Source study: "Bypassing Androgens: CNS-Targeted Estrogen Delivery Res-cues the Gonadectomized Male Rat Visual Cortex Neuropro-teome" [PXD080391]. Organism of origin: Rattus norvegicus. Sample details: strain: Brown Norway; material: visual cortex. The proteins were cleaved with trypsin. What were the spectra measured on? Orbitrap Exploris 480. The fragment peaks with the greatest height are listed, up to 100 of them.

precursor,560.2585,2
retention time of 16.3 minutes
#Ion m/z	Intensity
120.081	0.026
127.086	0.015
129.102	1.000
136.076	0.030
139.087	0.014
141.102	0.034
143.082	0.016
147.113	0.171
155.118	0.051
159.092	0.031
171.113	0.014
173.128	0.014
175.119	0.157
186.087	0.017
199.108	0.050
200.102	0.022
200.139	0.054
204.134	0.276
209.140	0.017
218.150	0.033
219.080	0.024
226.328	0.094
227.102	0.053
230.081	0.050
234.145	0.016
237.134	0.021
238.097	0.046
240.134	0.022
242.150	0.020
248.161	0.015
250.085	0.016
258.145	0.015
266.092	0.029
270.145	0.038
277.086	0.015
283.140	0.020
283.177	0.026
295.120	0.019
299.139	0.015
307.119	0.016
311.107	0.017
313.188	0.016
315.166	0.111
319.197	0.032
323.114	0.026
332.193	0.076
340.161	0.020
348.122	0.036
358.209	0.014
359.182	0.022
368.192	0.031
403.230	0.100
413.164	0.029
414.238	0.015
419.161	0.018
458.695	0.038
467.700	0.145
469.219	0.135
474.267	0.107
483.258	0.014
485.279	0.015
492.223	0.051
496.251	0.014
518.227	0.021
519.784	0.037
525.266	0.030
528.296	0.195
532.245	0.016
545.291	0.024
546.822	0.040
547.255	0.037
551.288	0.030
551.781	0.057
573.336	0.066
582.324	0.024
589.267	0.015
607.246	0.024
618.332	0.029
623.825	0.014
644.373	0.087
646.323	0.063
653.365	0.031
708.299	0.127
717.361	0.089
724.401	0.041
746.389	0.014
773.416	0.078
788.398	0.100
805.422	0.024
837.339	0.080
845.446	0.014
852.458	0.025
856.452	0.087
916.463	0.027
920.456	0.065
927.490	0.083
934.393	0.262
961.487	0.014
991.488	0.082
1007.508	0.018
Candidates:
  GKPETDAMDR, probability 99%
Modified residues: none; Chemical formula: C44H74N14O18S; Theoretical neutral mass: 1118.5026 Da; Precursor error: -0.2 ppm; Bond coverage: 6 of 9; Organism: Rattus norvegicus; Observed mass: 1118.502 Da
Assignments:
934.393 y8+
175.119 y1+
467.700 y8++
708.299 y6+
837.339 y7+
492.223 y4+
458.695 y8-H2O++
283.177 b3+
607.246 y5+
295.120 y5-H2O++
Probably co-isolated: KAM(+15.99)EAVAAQGK/2 at m/z 560.29, with y1+ 147.113, b2+ 200.139, y2+ 204.134, y3+ 332.193, y4+ 403.230, y5+ 474.267, b5+ 547.255, y6+ 573.336, y7+ 644.373, b6+ 646.323, b7+ 717.361, y8+ 773.416, b8+ 788.398, y9+ 920.456, y10+ 991.488